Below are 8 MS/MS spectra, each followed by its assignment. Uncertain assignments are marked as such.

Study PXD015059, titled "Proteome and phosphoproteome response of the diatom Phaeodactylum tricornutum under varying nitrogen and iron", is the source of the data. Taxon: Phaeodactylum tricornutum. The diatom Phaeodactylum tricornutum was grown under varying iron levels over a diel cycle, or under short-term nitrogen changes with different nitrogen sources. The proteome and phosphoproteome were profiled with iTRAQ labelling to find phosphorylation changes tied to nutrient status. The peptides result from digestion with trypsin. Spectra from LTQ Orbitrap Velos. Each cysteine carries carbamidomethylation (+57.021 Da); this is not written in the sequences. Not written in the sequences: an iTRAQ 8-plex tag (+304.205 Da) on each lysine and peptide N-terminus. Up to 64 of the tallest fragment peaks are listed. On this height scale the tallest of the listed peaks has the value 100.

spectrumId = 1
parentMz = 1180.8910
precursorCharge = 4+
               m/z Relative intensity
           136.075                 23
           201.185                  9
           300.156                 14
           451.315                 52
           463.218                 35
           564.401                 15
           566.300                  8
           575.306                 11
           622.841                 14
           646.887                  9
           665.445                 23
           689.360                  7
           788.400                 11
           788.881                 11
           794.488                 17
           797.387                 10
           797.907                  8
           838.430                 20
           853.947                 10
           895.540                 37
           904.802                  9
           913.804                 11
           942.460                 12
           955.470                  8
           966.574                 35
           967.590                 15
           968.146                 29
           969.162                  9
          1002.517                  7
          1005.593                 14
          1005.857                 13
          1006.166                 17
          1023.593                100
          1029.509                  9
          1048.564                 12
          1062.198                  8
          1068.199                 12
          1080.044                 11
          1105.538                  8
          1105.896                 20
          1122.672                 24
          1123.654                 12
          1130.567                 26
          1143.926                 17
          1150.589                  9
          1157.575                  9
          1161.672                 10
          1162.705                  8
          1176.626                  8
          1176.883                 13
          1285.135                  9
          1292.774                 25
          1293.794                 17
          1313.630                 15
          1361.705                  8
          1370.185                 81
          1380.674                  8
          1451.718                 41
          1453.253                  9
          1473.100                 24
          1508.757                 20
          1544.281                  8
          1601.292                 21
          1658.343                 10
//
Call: M(+15.99)IGSEPITIDSELDSIHTPPDGIYIADLLIGVGATETIK picked at isotope +1 (highly likely, 90%)
Share of listed intensity explained: 59%
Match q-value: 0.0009
Protein match: glucose-6-phosphate 1-epimerase (PTTT1_LOCUS30700, A0A8J9S988)
Order not shown by the fragments: M1-E5, P6-I7, T8-H17, P19-D21, I25-D27, I30-G31
Fragment matches: 136.08 (Imm-Y), 300.16 (int IAD), 451.32 (y1+), 463.22 (int YIAD), 564.40 (y2+), 646.89 (y10++), 665.45 (y3+), 794.49 (y4+), 838.43 (b5+), 895.54 (y5+), 966.57 (y6+), 1005.59 (y7-H2O+), 1023.59 (y7+), 1048.56 (b7+), 1080.04 (b17++), 1122.67 (y8+), 1130.57 (b18++), 1161.67 (y9-H2O+), 1285.14 (b21++), 1292.77 (y10+), 1313.63 (b22++), 1370.19 (b23++), 1451.72 (b24++), 1601.29 (b27++)

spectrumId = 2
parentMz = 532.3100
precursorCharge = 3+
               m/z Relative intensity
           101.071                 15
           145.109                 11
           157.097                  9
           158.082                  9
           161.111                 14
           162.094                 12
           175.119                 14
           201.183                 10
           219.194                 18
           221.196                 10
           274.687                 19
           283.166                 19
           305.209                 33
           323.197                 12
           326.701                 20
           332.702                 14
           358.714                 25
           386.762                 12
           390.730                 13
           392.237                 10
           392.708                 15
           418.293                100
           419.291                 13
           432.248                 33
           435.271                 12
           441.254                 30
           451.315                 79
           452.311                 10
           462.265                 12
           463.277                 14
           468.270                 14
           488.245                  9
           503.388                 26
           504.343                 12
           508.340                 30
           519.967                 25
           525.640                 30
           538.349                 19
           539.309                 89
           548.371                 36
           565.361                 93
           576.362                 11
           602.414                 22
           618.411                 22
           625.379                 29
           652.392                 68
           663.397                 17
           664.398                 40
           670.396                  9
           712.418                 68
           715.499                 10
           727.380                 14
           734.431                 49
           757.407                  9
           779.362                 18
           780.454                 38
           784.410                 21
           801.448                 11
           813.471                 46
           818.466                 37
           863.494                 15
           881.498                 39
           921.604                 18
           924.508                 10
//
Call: YAIQTFNK picked at isotope +2 (almost certain, 99%)
Share of listed intensity explained: 40%
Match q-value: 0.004
Protein match: phosphoglycerate dehydrogenase (PTTT1_LOCUS38506, A0A8J9SD13)
Order not shown by the fragments: none
Fragment matches: 101.07 (Imm-Q), 305.21 (whole tag), 451.32 (y1+), 462.27 (y5-H2O++), 468.27 (b1+), 525.64 (p-H2O+++), 539.31 (b2+), 565.36 (y2+), 652.39 (b3+), 712.42 (y3+), 780.45 (b4+), 813.47 (y4+), 863.49 (b5-H2O+), 881.50 (b5+), 924.51 (y5-NH3+)

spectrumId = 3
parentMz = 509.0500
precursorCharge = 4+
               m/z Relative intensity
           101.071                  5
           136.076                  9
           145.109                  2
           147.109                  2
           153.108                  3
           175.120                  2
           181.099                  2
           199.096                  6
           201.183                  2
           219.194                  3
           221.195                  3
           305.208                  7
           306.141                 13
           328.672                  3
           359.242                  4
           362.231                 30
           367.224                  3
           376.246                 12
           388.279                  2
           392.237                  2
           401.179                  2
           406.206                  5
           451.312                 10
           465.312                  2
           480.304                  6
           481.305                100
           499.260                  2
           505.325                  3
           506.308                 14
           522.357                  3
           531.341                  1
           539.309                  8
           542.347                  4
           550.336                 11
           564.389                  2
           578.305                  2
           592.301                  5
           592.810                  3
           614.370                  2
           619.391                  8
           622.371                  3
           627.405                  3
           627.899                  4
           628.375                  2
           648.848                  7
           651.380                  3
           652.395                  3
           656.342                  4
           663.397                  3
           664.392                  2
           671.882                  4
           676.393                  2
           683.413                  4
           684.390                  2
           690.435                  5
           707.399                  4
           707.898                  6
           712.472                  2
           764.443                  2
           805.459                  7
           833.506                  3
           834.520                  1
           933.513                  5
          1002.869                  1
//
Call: AYQKQDAIFIAR picked at isotope +1 (almost certain, 99%)
Share of listed intensity explained: 28%
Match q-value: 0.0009
Protein match: Small ribosomal subunit protein uS17 N-terminal domain-containing protein (PHATRDRAFT_28562, B7G2U6)
Order not shown by the fragments: I10-A11
Fragment matches: 101.07 (Imm-Q), 136.08 (Imm-Y), 175.12 (y1+), 359.24 (y3+), 376.25 (b1+), 506.31 (y4+), 539.31 (b2+), 550.34 (b4++), 614.37 (b5++), 619.39 (y5+), 671.88 (b6++), 676.39 (int KQD), 683.41 (y9++), 690.44 (y6+), 707.40 (b7++), 707.90 (b7++ isotope), 805.46 (y7+), 933.51 (y8+)

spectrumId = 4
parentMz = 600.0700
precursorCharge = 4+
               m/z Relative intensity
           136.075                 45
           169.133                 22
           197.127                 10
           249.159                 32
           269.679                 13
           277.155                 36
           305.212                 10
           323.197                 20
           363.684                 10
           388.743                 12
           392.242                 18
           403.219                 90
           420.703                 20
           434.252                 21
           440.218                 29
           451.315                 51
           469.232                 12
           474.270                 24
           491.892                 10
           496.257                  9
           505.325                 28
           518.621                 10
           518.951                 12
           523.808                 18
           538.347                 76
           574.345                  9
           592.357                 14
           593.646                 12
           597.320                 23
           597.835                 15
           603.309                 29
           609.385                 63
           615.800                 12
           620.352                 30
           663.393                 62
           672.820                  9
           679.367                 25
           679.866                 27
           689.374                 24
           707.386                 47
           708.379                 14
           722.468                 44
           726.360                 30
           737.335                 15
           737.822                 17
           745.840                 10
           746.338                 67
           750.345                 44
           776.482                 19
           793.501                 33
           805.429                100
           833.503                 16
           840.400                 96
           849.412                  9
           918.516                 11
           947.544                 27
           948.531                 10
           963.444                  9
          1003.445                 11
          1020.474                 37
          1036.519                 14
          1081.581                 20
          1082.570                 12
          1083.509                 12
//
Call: SIDSFNN(+0.98)FNM(+15.99)IALASK (about even, 50%); alternatively SIDSFN(+0.98)NFNM(+15.99)IALASK (about even, 45%)
Same sequence; the site is what is uncertain.
Protein match: Clathrin heavy chain (PTTT1_LOCUS16093, A0A8J9S6R4)
Fragment matches (first sequence): 269.68 (y2++), 305.21 (whole tag), 388.74 (y5-NH3++), 392.24 (b1+), 451.32 (y1+), 505.33 (b2+), 538.35 (y2+), 592.36 (a3+), 609.39 (y3+), 620.35 (b3+), 689.37 (b4-H2O+), 707.39 (b4+), 722.47 (y4+), 776.48 (y5-NH3+), 793.50 (y5+), 1083.51 (b7+)

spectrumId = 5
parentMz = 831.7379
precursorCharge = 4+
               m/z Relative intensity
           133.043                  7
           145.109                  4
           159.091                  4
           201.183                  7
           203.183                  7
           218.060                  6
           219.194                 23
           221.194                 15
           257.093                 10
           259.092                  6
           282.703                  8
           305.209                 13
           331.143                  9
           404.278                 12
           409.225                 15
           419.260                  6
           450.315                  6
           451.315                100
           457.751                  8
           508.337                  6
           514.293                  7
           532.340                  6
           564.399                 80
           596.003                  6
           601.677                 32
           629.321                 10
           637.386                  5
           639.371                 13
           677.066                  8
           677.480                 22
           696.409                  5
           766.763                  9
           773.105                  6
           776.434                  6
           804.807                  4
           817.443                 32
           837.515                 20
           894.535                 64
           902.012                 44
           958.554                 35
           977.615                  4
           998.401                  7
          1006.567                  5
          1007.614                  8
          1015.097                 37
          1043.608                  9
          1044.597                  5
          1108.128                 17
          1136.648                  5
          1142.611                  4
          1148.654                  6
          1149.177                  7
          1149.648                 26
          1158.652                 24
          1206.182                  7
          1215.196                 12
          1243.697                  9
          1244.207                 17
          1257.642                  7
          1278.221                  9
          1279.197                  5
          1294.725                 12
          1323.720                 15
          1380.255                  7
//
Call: VQGNNPLDDLKLLGETIGCLIK picked at isotope +1 (almost certain, 99%)
Share of listed intensity explained: 72%
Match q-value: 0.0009
Protein match: Geranylgeranyl diphosphate reductase, chloroplastic (PTTT1_LOCUS1495, A0A8J9T4A5)
Order not shown by the fragments: G3-N5, P6-L7, L10-K11
Fragment matches: 133.04 (Imm-C(cam)), 218.06 (int GC), 282.70 (y2++), 305.21 (whole tag), 331.14 (int IGC), 404.28 (b1+), 419.26 (y4++), 451.32 (y1+), 532.34 (b2+), 564.40 (y2+), 677.48 (y3+), 817.44 (b5+), 837.52 (y4+), 894.54 (y5+), 902.01 (b11++), 958.55 (b12++), 1006.57 (b13-NH3++), 1007.61 (y6+), 1015.10 (b13++), 1043.61 (b14++), 1108.13 (b15++), 1142.61 (b8+), 1148.65 (y15++), 1149.65 (b16-H2O++), 1158.65 (b16++), 1206.18 (b17-H2O++), 1215.20 (b17++), 1243.70 (b18++), 1244.21 (b18++ isotope), 1257.64 (b9+), 1294.73 (y9+), 1323.72 (b19++), 1380.26 (b20++)

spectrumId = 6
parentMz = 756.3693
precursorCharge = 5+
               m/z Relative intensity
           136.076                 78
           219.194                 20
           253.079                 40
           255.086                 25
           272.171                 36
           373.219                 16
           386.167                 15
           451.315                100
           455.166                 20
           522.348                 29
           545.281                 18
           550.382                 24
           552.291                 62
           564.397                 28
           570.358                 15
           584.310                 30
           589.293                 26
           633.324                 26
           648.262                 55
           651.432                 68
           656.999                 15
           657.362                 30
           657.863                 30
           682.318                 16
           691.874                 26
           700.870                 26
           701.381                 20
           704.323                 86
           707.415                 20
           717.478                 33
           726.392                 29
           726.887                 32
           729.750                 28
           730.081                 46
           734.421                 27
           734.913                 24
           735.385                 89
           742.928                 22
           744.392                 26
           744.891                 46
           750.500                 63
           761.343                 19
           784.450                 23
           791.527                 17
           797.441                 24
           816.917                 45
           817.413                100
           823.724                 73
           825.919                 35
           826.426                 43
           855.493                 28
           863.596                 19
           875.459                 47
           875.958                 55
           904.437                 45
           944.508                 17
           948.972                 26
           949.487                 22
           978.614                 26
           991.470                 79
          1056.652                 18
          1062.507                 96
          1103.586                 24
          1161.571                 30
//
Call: NTGHLEFPLSSYVM(+15.99)AGSADNGFVASSIDESTPR picked at isotope +1 (more likely than not, 65%); alternatively NTGHLEFPLSSYVM(+15.99)AGSADN(+0.98)GFVASSIDESTPR (less likely, 30%)
Deamidation and a 13C precursor both add about 1 Da.
Protein match: Uncharacterized protein (PTTT1_LOCUS37578, A0A8J9SBM9)
Fragment matches (first sequence): 136.08 (Imm-Y), 272.17 (y2+), 373.22 (y3+), 552.29 (b7++), 589.29 (y5+), 657.36 (b9++), 657.86 (b9++ isotope), 691.87 (b10-H2O++), 700.87 (b10++), 704.32 (y6+), 735.39 (b11-H2O++), 744.39 (b11++), 744.89 (b11++ isotope), 816.92 (b12-H2O++), 817.41 (y7+), 825.92 (b12++), 826.43 (b12++ isotope), 875.46 (b13++), 875.96 (b13++ isotope), 904.44 (y8+), 948.97 (b14++), 991.47 (y9+), 1062.51 (y10+), 1103.59 (b7+), 1161.57 (y11+)

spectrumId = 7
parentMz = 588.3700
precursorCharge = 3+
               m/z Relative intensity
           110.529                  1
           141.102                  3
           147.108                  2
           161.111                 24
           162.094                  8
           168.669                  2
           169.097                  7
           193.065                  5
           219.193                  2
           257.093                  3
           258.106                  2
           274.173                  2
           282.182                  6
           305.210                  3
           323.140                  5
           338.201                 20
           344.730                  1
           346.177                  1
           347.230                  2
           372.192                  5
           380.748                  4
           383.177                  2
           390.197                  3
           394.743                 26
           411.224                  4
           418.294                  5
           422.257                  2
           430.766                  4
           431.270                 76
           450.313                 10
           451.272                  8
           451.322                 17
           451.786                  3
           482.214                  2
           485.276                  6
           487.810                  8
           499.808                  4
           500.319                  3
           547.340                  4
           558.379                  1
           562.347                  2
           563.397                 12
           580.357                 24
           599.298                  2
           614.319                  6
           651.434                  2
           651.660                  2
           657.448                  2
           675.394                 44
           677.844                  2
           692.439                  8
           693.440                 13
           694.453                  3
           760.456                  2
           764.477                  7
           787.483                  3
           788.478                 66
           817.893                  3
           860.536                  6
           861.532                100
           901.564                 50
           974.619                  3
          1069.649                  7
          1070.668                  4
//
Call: IEQILPALEK picked at isotope +1 (almost certain, 99%)
Share of listed intensity explained: 68%
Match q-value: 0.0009
Protein match: Uncharacterized protein (PTTT1_LOCUS25444, A0A8J9X4F5)
Order not shown by the fragments: none
Fragment matches: 141.10 (int PA-CO), 169.10 (int PA), 258.11 (int EQ), 282.18 (int LPA), 305.21 (whole tag), 411.22 (int PALE), 418.29 (b1+), 431.27 (y5++), 451.32 (y1+), 487.81 (y6++), 547.34 (b2+), 562.35 (y2-H2O+), 580.36 (y2+), 675.39 (b3+), 693.44 (y3+), 764.48 (y4+), 788.48 (b4+), 861.53 (y5+), 901.56 (b5+), 974.62 (y6+), 1069.65 (b7+), 1070.67 (y7-NH3+)

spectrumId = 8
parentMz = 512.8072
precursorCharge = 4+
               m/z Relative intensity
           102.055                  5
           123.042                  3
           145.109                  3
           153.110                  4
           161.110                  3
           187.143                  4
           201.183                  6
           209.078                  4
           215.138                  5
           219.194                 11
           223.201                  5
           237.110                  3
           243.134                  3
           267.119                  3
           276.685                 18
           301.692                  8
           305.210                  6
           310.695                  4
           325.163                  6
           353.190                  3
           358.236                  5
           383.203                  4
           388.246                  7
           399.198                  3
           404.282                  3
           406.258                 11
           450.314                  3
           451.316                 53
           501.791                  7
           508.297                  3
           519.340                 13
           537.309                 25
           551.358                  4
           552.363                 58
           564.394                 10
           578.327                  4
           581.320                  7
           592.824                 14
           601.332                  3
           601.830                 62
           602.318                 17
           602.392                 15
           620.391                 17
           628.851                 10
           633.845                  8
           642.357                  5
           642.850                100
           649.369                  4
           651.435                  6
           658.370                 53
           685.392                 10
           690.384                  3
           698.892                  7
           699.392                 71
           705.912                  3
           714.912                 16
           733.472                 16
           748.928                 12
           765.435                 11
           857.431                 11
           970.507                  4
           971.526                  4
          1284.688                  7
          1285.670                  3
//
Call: TLTLLEASELVTK with a sodium ion in place of a proton (+21.982 Da); the site is not settled (highly likely, 90%)
Protein match: Large ribosomal subunit protein bL12c (rpl12, A0T0C0)
Fragment matches: 102.06 (Imm-E), 187.14 (int LT-CO), 215.14 (int LT), 243.13 (int LE), 276.69 (y2++), 305.21 (whole tag), 406.26 (b1+), 451.32 (y1+), 501.79 (y6++), 508.30 (p-H2O++++), 519.34 (b2+), 537.31 (y7++), 552.36 (y2+), 592.82 (y8-H2O++), 601.83 (y8++), 620.39 (b3+), 649.37 (y9-H2O++), 651.44 (y3+), 658.37 (y9++), 705.91 (y10-H2O++), 714.91 (y10++), 733.47 (b4+), 765.44 (y11++), 1284.69 (b9+)